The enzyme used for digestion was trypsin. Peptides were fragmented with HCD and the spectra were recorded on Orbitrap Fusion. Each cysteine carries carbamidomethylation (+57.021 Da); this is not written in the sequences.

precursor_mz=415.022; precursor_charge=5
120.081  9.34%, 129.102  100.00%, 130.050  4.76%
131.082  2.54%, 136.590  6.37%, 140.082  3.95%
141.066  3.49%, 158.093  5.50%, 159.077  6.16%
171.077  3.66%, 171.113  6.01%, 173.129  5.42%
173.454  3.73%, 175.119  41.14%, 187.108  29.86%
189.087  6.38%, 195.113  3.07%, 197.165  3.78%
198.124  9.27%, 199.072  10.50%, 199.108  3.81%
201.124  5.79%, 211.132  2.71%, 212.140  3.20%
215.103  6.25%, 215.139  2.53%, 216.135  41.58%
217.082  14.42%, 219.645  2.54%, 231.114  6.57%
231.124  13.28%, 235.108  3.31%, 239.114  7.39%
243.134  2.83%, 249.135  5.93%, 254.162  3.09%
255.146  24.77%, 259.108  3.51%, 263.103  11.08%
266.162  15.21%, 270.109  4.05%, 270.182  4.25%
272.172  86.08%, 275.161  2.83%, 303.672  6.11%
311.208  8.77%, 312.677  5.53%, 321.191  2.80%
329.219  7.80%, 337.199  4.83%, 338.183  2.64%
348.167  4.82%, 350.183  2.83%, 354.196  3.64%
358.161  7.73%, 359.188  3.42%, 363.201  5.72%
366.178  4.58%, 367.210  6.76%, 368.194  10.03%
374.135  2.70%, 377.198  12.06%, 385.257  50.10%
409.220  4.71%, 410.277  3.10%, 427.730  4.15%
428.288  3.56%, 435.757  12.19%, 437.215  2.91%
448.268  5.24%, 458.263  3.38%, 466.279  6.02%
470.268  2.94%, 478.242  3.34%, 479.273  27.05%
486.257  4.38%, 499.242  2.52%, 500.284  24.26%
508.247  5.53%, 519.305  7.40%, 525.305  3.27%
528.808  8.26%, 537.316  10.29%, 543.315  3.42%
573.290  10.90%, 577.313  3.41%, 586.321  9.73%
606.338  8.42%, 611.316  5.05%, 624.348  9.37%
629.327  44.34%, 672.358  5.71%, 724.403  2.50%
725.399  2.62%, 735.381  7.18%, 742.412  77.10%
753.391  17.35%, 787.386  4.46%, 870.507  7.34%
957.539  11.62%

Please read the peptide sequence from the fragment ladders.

The 5+ precursor ion, m/z 415.022, has neutral mass 2070.074 Da.

y fragments, read from the C-terminus, starting with one water and one proton (19.018):
y1 175.119: +156.101 = R
y2 272.172: +97.053 = P
y3 385.257: +113.085 = L/I
y4 500.284: +115.027 = D
y5 629.327: +129.043 = E
y6 742.412: +113.085 = L/I
y7 870.507: +128.095 = K
y8 957.539: +87.032 = S
Going from the last y ion to the whole peptide (MH+): 1113.54 = residues not identified by this step

b series from the N-terminal end, starting value H+ (1.007):
b2 266.162: +265.155 = a gap that fits H + K (order open)
b3 367.210: +101.048 = T
b4 466.279: +99.069 = V
b5 537.316: +71.037 = A
b6 624.348: +87.032 = S
b7 753.391: +129.043 = E

Joining the ladders at b 753.391 and y 957.539: 361.16 = residues not identified by this step

Sequence with mass gaps: [gap 265.155]TVASE[gap 361.16]SKLEDLPR. Each L may be isoleucine.

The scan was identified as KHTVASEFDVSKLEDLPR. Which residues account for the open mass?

The gap of 265.155 is KH, calculated 265.154.
The gap of 361.16 is FDV, calculated 361.164.
Peptide mass: 2070.075 Da (calculated).

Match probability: 99%
Annotated peaks: y1 +R (175.119) | y2 +P (272.172) | y2++ (136.590) | y3 +L (385.257) | y4 +D (500.284) | y5 +E (629.327) | y6 +L (742.412) | y7 +K (870.507) | y7++ (435.757) | y8 +S (957.539) | y8++ (479.273) | y9++ +V (528.808) | y10++ +D (586.321) | b2 +KH (266.162) | b3 +T (367.210) | b4 +V (466.279) | b5 +A (537.316) | b6 +S (624.348) | b6++ (312.677) | b7 +E (753.391) | b7++ (377.198) | b9++ +FD (508.247) | y1-NH3 (158.093) | y2-H2O (254.162) | y2-NH3 (255.146) | y5-H2O (611.316) | y6-H2O (724.403) | y8-H2O++ (470.268) | y10-H2O++ (577.313) | b2-NH3 (249.135) | b3-NH3 (350.183) | b4-H2O (448.268) | b5-H2O (519.305) | b6-H2O (606.338) | b6-H2O++ (303.672) | b7-H2O (735.381) | b7-H2O++ (368.194) | b9-H2O++ (499.242) | a7 (725.399) | internal-AS-CO (131.082) | internal-AS-H2O (141.066) | internal-AS (159.077) | internal-VA (171.113) | internal-TV-CO (173.129) | internal-VS (187.108) | internal-SE-CO (189.087) | internal-SK-H2O (198.124) | internal-SE-H2O (199.072) | internal-TV (201.124) | internal-DV (215.103) | internal-LE-CO (215.139) | internal-SK (216.135) | internal-SE (217.082) | internal-FD-CO (235.108) | internal-HT (239.114) | internal-LE (243.134) | internal-FD (263.103) | internal-SKL-H2O (311.208) | internal-SKL (329.219) | internal-HTV (338.183) | internal-LED (358.161) | internal-HTVA (409.220) | internal-VSKL (428.288) | internal-SKLE (458.263) | internal-KLED (486.257) | F immonium (120.081)